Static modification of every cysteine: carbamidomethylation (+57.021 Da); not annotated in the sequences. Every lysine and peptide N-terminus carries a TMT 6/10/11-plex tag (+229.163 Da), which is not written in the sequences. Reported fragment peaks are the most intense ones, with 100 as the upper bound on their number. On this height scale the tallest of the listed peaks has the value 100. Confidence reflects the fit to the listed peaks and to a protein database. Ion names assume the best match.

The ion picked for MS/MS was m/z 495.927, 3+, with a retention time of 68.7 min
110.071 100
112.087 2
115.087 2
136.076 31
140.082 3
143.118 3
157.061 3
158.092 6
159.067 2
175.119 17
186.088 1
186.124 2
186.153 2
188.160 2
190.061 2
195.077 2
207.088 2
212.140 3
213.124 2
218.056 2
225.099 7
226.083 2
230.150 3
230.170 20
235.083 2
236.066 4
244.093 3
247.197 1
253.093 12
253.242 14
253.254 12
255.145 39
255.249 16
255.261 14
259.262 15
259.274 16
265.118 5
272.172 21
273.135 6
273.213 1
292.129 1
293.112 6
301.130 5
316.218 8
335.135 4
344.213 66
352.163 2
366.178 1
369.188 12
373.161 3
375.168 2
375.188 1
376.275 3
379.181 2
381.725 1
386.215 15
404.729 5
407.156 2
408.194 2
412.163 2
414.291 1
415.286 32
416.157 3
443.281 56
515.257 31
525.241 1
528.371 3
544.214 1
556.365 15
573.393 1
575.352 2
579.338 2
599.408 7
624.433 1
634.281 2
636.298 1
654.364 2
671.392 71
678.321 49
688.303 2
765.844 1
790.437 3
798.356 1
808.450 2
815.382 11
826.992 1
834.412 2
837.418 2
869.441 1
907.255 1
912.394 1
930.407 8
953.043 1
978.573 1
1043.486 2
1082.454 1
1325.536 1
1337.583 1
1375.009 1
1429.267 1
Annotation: [(110.071, "imm H"), (112.087, "imm R-NH3"), (136.076, "imm Y"), (158.092, "y_1-NH3+"), (175.119, "y_1+"), (225.099, "int(DH-CO)"), (226.083, "int(EN-H2O)"), (230.170, "cleaved tag"), (244.093, "int(EN)"), (253.093, "int(DH)"), (255.145, "y_2-NH3+"), (265.118, "int(YE-CO)"), (272.172, "y_2+"), (273.135, "int(HY-CO)"), (293.112, "int(YE)"), (301.130, "int(HY)"), (316.218, "a_1+"), (344.213, "b_1+"), (366.178, "int(IDH)"), (369.188, "y_3-NH3+"), (386.215, "y_3+"), (404.729, "b_5++"), (407.156, "int(YEN)"), (408.194, "y_6++"), (415.286, "a_2+"), (416.157, "int(DHY)"), (443.281, "b_2+"), (515.257, "y_4+"), (528.371, "a_3+"), (544.214, "int(HYEN)"), (556.365, "b_3+"), (654.364, "b_4-NH3+"), (671.392, "b_4+"), (678.321, "y_5+"), (790.437, "b_5-H2O+"), (798.356, "y_6-NH3+"), (808.450, "b_5+"), (815.382, "y_6+"), (912.394, "y_7-H2O+"), (930.407, "y_7+"), (1043.486, "y_8+")]
Putative peptide: NVIDHYENPR
Reliability: 99%
Other candidates: none in contention
Calculated monoisotopic mass: 1484.7575 Da; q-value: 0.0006; Taxon: Mytilus galloprovincialis; Order taken from the database: none

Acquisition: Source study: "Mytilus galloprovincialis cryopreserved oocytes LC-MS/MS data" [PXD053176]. The sample derives from Mytilus galloprovincialis. Sample details: material: oocytes; multiplexed conditions: seawater control, DMSO 1.5 M, ethylene glycol 1.5 M, each cryoprotectant with flash freezing or monitored slow freezing; fraction: 2. Peptides were produced with trypsin as the protease. The mass spectrometer was LTQ Orbitrap Elite.